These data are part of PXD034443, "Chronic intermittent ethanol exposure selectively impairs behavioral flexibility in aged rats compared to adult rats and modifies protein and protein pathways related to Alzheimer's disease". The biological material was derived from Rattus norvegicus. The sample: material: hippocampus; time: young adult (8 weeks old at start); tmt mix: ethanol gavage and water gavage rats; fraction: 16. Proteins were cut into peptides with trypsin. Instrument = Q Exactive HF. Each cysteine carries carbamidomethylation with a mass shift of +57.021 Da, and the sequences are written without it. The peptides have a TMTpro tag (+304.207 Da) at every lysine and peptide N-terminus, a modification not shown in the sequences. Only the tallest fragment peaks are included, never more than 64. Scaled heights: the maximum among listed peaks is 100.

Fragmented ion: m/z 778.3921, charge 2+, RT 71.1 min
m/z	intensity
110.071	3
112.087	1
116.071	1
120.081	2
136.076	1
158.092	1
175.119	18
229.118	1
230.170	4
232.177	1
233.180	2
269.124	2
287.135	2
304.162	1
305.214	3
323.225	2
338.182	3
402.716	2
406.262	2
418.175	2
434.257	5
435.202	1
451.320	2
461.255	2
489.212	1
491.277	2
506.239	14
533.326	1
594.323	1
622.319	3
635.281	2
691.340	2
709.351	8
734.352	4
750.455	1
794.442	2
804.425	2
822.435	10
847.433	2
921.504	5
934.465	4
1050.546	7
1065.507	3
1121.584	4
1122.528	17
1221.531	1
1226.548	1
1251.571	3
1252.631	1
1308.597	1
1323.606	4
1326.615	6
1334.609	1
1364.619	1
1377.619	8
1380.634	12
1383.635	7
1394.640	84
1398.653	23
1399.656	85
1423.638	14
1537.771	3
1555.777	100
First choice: EGMSIVEAMER
Confidence: near certain, 99%
Backbone bonds with an ion: 10 of 10
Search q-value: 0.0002
Measured neutral mass: 1554.770 Da
Fragment matches:
110.071	3	unknown
112.087	1	imm. R-NH3
116.071	1	unknown
120.081	2	unknown
136.076	1	unknown
158.092	1	y1-NH3
175.119	18	y1
229.118	1	unknown
230.170	4	unknown
232.177	1	unknown
233.180	2	unknown
269.124	2	unknown
287.135	2	y2-NH3
304.162	1	y2
305.214	3	whole tag
323.225	2	unknown
338.182	3	unknown
402.716	2	unknown
406.262	2	a1
418.175	2	y3-NH3
434.257	5	b1
435.202	1	y3
451.320	2	unknown
461.255	2	unknown
489.212	1	y4-NH3
491.277	2	b2
506.239	14	y4
533.326	1	unknown
594.323	1	a3
622.319	3	b3
635.281	2	y5
691.340	2	b4-H2O
709.351	8	b4
734.352	4	y6
750.455	1	unknown
794.442	2	a5
804.425	2	b5-H2O
822.435	10	b5
847.433	2	y7
921.504	5	b6
934.465	4	y8
1050.546	7	b7
1065.507	3	y9
1121.584	4	b8
1122.528	17	y10
1221.531	1	unknown
1226.548	1	unknown
1251.571	3	unknown
1252.631	1	b9
1308.597	1	unknown
1323.606	4	unknown
1326.615	6	unknown
1334.609	1	unknown
1364.619	1	unknown
1377.619	8	unknown
1380.634	12	unknown
1383.635	7	unknown
1394.640	84	unknown
1398.653	23	unknown
1399.656	85	unknown
1423.638	14	unknown
1537.771	3	unknown
1555.777	100	precursor